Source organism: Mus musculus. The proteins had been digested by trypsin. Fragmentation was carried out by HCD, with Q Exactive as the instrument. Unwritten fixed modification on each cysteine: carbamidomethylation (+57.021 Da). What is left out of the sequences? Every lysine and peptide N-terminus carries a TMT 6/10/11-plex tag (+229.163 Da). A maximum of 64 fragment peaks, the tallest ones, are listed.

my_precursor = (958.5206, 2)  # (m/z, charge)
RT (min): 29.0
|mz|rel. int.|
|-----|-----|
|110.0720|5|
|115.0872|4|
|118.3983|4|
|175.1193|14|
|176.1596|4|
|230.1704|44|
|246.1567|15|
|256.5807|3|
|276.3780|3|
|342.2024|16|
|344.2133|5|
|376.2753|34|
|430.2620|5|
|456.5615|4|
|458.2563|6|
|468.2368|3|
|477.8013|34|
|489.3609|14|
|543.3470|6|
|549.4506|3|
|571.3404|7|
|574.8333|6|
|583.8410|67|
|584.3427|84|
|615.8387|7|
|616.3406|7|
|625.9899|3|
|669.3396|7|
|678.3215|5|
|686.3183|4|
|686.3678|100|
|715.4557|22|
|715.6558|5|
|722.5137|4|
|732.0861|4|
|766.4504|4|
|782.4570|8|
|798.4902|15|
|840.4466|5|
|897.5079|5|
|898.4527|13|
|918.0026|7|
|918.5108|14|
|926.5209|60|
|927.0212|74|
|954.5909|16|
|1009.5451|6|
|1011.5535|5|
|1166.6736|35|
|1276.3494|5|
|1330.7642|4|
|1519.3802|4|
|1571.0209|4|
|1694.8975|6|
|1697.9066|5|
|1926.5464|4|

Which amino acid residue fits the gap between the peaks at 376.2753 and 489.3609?
Taking the difference yields 113.0856, in agreement with leucine or isoleucine (L/I), residue mass 113.0841.

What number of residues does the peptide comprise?
The peptide has 12 residues.

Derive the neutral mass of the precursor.
1915.027 Da; that is (m/z − 1.00728) times 2.

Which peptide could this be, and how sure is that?
NNLDPDRM(+15.99)PEIK
Match probability: 0.99

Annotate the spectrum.
686.37: b4+; 584.34: y8-CH4SO++ isotope; 927.02: precursor-CH4SO++ isotope; 583.84: y8-CH4SO++; 926.52: precursor-CH4SO++; 230.17: intact tag; 1166.67: y8-CH4SO+; 376.28: y1+; 715.46: y4+; 954.59: y6-CH4SO+; 798.49: y5-CH4SO+; 489.36: y2+; 898.45: b6+; 669.34: b4-NH3+; 571.34: b3+; 616.34: y8++ isotope; 615.84: y8++; 458.26: b2+; 543.35: a3+; 344.21: b1+; 430.26: a2+

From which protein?
Ecto-ADP-ribosyltransferase 3 (Art3, Q8R2G4), residues 294 to 305.

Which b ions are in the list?
b1, b2, b3, b4 and b6.